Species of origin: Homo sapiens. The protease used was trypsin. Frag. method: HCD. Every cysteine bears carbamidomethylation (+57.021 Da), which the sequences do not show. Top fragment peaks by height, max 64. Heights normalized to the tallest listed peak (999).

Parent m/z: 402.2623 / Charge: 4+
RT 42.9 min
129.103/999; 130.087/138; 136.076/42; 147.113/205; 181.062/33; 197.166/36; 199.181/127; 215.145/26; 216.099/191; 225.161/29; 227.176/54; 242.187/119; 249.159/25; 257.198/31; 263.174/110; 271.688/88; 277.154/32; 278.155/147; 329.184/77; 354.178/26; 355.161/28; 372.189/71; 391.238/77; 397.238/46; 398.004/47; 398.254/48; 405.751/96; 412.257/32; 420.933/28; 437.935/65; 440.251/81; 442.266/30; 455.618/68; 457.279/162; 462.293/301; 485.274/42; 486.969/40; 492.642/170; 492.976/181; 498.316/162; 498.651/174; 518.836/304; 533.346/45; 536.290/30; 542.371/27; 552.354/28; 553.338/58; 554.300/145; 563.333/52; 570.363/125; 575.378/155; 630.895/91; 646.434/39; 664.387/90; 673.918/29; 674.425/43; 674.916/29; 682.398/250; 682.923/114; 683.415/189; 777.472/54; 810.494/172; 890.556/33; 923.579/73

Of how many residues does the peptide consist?
13 residues long.

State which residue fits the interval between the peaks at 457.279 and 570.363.
A difference of 113.084 is observed; it matches leucine or isoleucine (L/I), residue mass 113.084.

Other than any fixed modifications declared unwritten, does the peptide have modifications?
No.

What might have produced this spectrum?
LKSQILLKKYLMK (very high)

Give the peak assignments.
y_1 +K at 147.113, y_2 +M at 278.155, y_3 +L at 391.238, y_4 +Y at 554.300, y_5 +K at 682.398, y_6 +K at 810.494, y_6++ at 405.751, y_7 +L at 923.579, y_7++ at 462.293, y_8++ +L at 518.836, y_9++ +I at 575.378, y_11++ +SQ at 682.923, y_11+++ at 455.618, y_12+++ +K at 498.316, b_2 +LK at 242.187, b_4 +SQ at 457.279, b_5 +I at 570.363, y_1-H2O at 129.103, y_1-NH3 at 130.087, y_4-H2O at 536.290, y_6-NH3++ at 397.238, y_10-NH3++ at 630.895, y_11-H2O++ at 673.918, b_2-NH3 at 225.161, b_4-NH3 at 440.251, b_5-H2O at 552.354, b_5-NH3 at 553.338, a_5 at 542.371, precursor-NH3++++ at 398.004, internal-IL-CO at 199.181, internal-SQ at 216.099, internal-IL at 227.176, internal-YL-CO at 249.159, internal-KK at 257.198, internal-YL at 277.154, internal-SQI at 329.184, internal-SQIL at 442.266, internal-LKKY at 533.346, immonium Y at 136.076, precursor-NH3++++ isotope at 398.254, y_12+++ isotope at 498.651, y_11-H2O++ isotope at 674.425

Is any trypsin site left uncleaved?
Uncut after K2, K8 and K9; total 3.

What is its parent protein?
Myosin light chain kinase 2, skeletal/cardiac muscle (MYLK2, Q9H1R3), residues 554 to 566.

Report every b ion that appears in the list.
b2, b4 and b5.